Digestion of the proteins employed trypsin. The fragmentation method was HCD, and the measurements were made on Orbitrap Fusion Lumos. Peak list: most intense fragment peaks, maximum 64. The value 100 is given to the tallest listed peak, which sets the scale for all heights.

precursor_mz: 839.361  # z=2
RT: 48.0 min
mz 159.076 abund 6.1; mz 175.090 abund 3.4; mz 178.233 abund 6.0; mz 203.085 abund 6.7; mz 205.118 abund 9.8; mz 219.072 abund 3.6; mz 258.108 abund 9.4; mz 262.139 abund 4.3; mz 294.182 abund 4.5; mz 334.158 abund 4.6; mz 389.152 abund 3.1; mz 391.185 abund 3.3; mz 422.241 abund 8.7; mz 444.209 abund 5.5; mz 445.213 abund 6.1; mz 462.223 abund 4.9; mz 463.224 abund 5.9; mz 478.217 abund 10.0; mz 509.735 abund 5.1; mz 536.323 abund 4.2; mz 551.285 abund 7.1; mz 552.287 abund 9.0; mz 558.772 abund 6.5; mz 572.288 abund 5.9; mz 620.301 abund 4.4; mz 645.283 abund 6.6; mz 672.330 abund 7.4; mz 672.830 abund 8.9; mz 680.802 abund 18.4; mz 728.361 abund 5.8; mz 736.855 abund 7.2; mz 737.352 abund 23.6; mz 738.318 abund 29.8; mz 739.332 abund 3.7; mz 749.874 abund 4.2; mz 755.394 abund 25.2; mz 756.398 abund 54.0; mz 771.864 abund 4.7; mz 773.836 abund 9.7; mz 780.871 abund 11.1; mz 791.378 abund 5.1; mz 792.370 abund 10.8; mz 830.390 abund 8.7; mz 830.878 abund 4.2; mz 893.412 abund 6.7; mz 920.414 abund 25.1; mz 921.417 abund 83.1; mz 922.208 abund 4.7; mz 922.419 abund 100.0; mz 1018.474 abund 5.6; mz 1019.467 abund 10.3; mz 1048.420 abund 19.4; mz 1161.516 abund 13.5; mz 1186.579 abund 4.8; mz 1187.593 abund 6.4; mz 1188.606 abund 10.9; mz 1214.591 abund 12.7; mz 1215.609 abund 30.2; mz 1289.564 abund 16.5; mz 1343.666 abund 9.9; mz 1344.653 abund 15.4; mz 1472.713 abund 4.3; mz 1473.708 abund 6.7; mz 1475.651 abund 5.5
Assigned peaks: 175.09 = a2 | 203.09 = b2 | 262.14 = y2 | 389.15 = b4 | 391.19 = y3 | 478.22 = y4 | 645.28 = y11++ | 680.80 = y12++ | 728.36 = y6 | 738.32 = y13++ | 773.84 = y14++ | 1048.42 = y8 | 1161.52 = y9 | 1289.56 = y11 | 1475.65 = y13
Best hit: MAN[Deamidated]AGAIC[Carbamidomethyl]C[Carbamidomethyl]HLSEDK
How sure: 99%
Mods: deamidation on N3, carbamidomethylation on C8 and carbamidomethylation on C9; Chemical formula: C66H108N20O25S3; Calculated monoisotopic mass: 1676.6957 Da; Matched intensity: 20%; Cleavages seen: 10 of 14; Observed mass: 1676.707 Da; Residues whose order the peaks leave open: G5-A6, H10-L11, D14-K15